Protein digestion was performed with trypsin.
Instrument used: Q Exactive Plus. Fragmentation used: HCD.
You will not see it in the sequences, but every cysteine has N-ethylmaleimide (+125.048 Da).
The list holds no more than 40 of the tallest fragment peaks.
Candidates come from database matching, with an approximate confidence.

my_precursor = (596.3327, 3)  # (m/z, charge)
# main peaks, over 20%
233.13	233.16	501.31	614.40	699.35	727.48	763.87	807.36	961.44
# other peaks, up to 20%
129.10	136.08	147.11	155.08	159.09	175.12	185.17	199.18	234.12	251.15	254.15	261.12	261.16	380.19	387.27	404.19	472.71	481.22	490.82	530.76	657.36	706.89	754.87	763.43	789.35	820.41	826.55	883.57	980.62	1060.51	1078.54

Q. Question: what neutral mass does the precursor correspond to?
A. Result 1785.976 Da; calc: (m/z − 1.00728) × 3.

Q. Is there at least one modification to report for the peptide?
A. None.

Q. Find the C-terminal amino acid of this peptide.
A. Arginine (R).

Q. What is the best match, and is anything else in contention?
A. LHEPESNPGVILNVLR (99%)

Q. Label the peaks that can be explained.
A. 175.12 = y1; 387.27 = y3; 501.31 = y4; 614.40 = y5; 727.48 = y6; 826.55 = y7; 883.57 = y8; 980.62 = y9; 490.82 = y9^2; 251.15 = b2; 380.19 = b3; 807.36 = b7; 404.19 = b7^2; 961.44 = b9; 481.22 = b9^2; 1060.51 = b10; 530.76 = b10^2; 789.35 = b7-H2O; 472.71 = b9-NH3^2; 155.08 = int PG; 254.15 = int PGV